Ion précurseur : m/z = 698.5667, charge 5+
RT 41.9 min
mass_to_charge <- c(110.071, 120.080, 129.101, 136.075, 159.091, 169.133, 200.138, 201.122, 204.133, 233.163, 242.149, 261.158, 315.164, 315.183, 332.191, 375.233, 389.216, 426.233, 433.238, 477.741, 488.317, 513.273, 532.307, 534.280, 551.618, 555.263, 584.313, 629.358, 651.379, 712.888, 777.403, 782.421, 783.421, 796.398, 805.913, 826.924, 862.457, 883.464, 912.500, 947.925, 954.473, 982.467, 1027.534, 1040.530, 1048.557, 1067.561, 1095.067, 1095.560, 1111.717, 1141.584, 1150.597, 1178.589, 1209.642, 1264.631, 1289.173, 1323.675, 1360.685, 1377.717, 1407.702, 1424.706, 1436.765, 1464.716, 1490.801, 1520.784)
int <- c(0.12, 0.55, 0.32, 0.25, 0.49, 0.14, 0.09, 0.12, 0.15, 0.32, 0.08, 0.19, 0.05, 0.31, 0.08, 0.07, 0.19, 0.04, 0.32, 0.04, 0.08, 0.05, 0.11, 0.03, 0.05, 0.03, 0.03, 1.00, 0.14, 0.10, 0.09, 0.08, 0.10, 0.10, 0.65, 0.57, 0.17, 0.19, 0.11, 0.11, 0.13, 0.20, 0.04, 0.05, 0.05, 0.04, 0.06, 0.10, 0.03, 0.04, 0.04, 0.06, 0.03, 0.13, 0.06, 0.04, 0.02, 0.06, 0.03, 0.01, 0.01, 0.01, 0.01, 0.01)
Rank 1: FLQPVHKIDMNLTDLLGELQRDPWPVTQGK
Confidence: almost certain, 99%
PTMs: none; Chemical formula: C158H250N42O45S; Monoisotopic mass: 3487.8286 Da; Error: -9.0 ppm; Share of listed intensity explained: 72%; Bond coverage: 17 of 29; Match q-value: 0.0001; From protein: Protein transport protein Sec23B (SEC23B, Q15437); Species: Homo sapiens; Measured neutral mass: 3487.797 Da; Stretches of unproven order: F1-L2, P4-M10, L19-D22, P23-W24, G29-K30
Interpreted peaks: 204.133 = y2; 332.191 = y3; 433.238 = y4; 532.307 = y5; 629.358 = y6; 315.183 = y6++; 712.888 = y12++; 777.403 = y13++; 805.913 = y14++; 862.457 = y15++; 261.158 = b2; 389.216 = b3; 1209.642 = b10; 1323.675 = b11; 1436.765 = b12; 513.273 = b13+++; 826.924 = b14++; 551.618 = b14+++; 883.464 = b15++; 1289.173 = b22++; 129.101 = y1-H2O; 315.164 = y3-NH3; 1520.784 = b13-NH3; 233.163 = a2; 201.122 = internal VT; 242.149 = internal LQ; 426.233 = internal PVTQ; 555.263 = internal RDPW; 110.071 = Imm-H; 120.080 = Imm-F; 159.091 = Imm-W

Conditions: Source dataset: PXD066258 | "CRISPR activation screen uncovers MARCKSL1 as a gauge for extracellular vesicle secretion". The analysed material came from Homo sapiens. The protease used was trypsin. Frag. method: HCD.